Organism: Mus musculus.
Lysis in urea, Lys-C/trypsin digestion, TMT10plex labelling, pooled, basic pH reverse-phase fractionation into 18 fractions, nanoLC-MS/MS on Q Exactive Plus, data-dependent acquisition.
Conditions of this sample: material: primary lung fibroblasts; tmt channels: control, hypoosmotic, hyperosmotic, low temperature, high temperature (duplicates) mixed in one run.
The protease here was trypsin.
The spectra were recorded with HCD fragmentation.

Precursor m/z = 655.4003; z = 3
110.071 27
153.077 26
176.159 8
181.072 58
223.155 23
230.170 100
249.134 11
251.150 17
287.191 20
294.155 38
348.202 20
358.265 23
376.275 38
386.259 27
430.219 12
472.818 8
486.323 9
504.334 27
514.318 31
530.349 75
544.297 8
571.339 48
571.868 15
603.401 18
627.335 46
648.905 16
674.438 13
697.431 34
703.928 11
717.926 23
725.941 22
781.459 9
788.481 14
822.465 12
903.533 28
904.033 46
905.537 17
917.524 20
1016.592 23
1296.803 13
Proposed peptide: (tmt)-GVQGPPGPTGK(tmt)PGK(tmt)
How sure: 99%
Other candidates: nothing close
Modifications: a TMT 6/10/11-plex tag on the N-terminus, a TMT 6/10/11-plex tag on K11 and a TMT 6/10/11-plex tag on K14 | Elemental formula: C80[13C]12H153N20[15N]3O23 | Backbone bonds with an ion: 9 of 13 | From protein: Collagen alpha-1(XI) chain (Col11a1, Q61245) | Location: 563-576 | Species: Mus musculus
Peak identities: 230.170 cleaved tag | 287.191 b1 | 358.265 a2 | 376.275 y1 | 386.259 b2 | 472.818 y5²⁺ | 486.323 a3 | 514.318 b3 | 530.349 y3 | 571.339 b4 | 571.868 y7²⁺ | 648.905 y9²⁺ | 697.431 y10²⁺ | 717.926 b11²⁺ | 725.941 y11²⁺ | 781.459 y12-NH3²⁺ | 822.465 b7 | 1296.803 y9